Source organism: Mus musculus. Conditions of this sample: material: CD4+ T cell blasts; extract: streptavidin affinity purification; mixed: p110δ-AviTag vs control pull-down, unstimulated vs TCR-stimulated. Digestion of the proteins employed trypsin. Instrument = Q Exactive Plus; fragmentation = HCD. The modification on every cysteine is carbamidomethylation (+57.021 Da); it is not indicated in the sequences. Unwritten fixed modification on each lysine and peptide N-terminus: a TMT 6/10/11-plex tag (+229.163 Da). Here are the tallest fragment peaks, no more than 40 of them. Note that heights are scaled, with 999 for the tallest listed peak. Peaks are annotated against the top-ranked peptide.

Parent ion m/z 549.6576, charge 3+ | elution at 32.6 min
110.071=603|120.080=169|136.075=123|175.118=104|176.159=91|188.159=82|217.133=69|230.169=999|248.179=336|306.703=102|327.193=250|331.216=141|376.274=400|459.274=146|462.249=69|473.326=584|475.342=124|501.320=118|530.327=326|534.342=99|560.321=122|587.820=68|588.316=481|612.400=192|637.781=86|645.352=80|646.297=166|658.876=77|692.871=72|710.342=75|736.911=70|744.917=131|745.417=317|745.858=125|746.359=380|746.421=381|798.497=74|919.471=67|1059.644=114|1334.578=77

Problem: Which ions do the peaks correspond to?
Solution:
230.17	tag ion
473.33	y2
588.32	b3
376.27	y1
530.33	y7(2+)
612.40	y3-17
120.08	Imm-F
459.27	b2
331.22	b1
560.32	a3
1059.64	y7
306.70	y3-17(2+)
658.88	y9(2+)
798.50	y5-17
587.82	b8(2+)
919.47	b6

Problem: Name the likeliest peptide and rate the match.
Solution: TQEPFSVRPK, near certain

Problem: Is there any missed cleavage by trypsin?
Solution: None present.

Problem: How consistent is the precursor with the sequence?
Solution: Referenced to the computed m/z of 549.6592, the error is -2.9 ppm.

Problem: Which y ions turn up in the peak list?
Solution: y1, y2, y7 and y9.